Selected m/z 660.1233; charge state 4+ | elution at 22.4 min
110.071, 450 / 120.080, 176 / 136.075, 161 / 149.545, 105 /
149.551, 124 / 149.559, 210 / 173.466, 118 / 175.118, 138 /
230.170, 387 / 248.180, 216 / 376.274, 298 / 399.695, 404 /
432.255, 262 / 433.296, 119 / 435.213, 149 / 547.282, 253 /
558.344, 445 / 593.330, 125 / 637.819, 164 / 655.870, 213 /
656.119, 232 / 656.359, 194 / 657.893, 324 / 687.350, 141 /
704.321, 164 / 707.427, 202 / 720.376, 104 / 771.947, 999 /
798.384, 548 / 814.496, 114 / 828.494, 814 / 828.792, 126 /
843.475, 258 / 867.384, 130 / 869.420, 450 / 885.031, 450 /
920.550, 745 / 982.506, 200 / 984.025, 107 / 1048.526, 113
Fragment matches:
H immonium 110.071
y1 175.118
intact tag 230.170
y7^2+ 399.695
y4 432.255
y8^2+ 435.213
y5 547.282
b3 558.344
p-NH3^4+ 655.870
p-NH3^4+ isotope 656.119
y16^3+ 656.359
b8^2+ 657.893
b9^2+ 707.427
b10^2+ 771.947
y7 798.384
b11^2+ 828.494
y8 869.420
b12^2+ 885.031
b13^2+ 920.550
y9 982.506
y16^2+ 984.025
Top candidate: (tmt)-ISQIGD(cam)GK(tmt)VEIIAHNDLSGR
Reliability: 50%
Also possible: (tmt)-ISQIGDGK(tmt)VE(cam)IIAHNDLSGR (5%)
Precursor neutral mass: 2636.464 Da

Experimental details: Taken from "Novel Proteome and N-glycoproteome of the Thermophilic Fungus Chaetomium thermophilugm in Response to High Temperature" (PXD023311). Origin (species): Thermochaetoides thermophila. Sample conditions: strain: CGMCC 3.17990; material: mycelium; medium: CCM medium; time: 3 days growth; temperature: 30, 50 and 55 °C mixed in one TMT set; fraction: 6. Cleavage enzyme: trypsin. Fragmentation was carried out by HCD, with Q Exactive Plus as the instrument.